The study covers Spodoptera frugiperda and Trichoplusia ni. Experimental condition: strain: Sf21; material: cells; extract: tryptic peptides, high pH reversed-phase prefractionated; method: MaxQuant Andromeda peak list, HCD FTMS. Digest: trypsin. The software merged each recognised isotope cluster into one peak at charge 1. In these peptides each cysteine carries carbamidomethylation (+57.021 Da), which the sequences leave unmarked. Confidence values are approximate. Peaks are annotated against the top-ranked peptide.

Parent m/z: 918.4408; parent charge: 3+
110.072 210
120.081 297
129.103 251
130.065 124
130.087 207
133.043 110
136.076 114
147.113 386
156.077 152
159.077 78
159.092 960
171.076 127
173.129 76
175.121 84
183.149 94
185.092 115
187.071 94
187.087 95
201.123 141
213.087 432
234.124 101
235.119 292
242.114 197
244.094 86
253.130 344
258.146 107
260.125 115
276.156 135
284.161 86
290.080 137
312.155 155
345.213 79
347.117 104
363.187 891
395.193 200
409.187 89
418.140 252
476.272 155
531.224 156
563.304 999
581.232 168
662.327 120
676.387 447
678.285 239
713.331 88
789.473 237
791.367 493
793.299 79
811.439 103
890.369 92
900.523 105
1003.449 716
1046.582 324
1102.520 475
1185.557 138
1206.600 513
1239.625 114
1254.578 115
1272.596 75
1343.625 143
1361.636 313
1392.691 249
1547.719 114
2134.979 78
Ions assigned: {"y1": 147.113, "y2": 276.156, "y3": 363.187, "y4": 476.272, "y5": 563.304, "y6": 676.387, "y7": 789.473, "y9": 1046.582, "y10": 1206.600, "y11": 1392.691, "b6": 662.327, "b7": 791.367, "b9": 1003.449, "b10": 1102.520, "b13": 1361.636, "b14": 1547.719, "y1-H2O": 129.103, "y1-NH3": 130.087, "y2-H2O": 258.146, "b11-H2O": 1185.557, "b12-H2O": 1272.596, "b13-H2O": 1343.625, "a2": 183.149, "int. SA": 159.077, "int. VT-CO": 173.129, "int. PD-CO": 185.092, "int. VT": 201.123, "int. PD": 213.087, "int. PH": 235.119, "int. TSA-H2O": 242.114, "int. NE": 244.094, "int. TSA": 260.125, "int. CE": 290.080, "int. PDV": 312.155, "int. WC": 347.117, "int. CEQ": 418.140, "int. CEQL": 531.224, "int. PHANEE": 678.285, "imm. H": 110.072, "imm. C(cam)": 133.043, "imm. W": 159.092}
Potential peptides:
#1 LPHANEEPDVTSAWCEQLISISEK (prob. 0.99)
PTMs: only the fixed ones | Error: -0.3 ppm | Protein's organism: Spodoptera frugiperda | Stretches of unproven order: L1-E6, P8-D9, T11-A13, E16-Q17